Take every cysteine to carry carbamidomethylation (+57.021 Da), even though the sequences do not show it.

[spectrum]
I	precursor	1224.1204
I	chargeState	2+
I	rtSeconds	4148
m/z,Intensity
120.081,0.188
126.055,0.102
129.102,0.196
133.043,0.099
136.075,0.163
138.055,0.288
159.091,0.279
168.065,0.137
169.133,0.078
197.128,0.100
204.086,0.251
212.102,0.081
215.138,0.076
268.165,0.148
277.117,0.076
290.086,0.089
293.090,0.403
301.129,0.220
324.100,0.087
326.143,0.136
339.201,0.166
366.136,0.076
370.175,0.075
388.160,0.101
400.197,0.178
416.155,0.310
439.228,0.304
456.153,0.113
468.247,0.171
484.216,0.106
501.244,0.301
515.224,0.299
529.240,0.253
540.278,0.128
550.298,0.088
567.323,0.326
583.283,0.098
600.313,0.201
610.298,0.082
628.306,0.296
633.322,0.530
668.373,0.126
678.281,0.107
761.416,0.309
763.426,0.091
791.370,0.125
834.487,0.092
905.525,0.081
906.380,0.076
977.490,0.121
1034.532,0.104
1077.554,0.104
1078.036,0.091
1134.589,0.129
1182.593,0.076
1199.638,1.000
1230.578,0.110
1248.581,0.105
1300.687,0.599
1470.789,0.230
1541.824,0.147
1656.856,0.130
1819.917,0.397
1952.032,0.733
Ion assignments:
633.322  y6+
761.416  y7+
1199.638  y11+
1300.687  y12+
1470.789  y14+
1541.824  y15+
1656.856  y16+
1819.917  y17+
529.240  b5+
628.306  b6+
791.370  b7+
1248.581  b12+
277.117  y2-H2O+
610.298  b6-H2O+
1230.578  b12-H2O+
501.244  a5+
600.313  a6+
169.133  int PV-CO
197.128  int PV
212.102  int PN
215.138  int LT
268.165  int PVA
301.129  int GGW
326.143  int PNN
339.201  int PVAA
400.197  int GGWV
416.155  int DGGW
439.228  int PNNL
468.247  int PVAAE
567.323  int PNNLK
120.081  imm. F
136.075  imm. Y
159.091  imm. W
Interpretation: LDGGWVYDAGLTPNNLKPVAAEF, probability 90%
Mods: none
Elemental formula: C113H167N27O34
Theoretical neutral mass: 2446.2169 Da
Mass error: +3.8 ppm
Intensity explained: 63%
Backbone bonds with an ion: 9 of 22
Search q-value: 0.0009
Protein: Serotransferrin (Tf, Q921I1)
Location: 81-103
Protein's organism: Mus musculus
Measured neutral mass: 2446.226 Da
Residues whose order the peaks leave open: L1-W5, G10-L11, P13-L16, P18-F23

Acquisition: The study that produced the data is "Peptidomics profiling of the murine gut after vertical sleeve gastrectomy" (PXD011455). organism=Mus musculus. Sample conditions: extract: 80% acetonitrile supernatant, HLB solid phase extraction, reduced and alkylated peptides. Enzyme: none (no digestion step). Instrument: Q Exactive.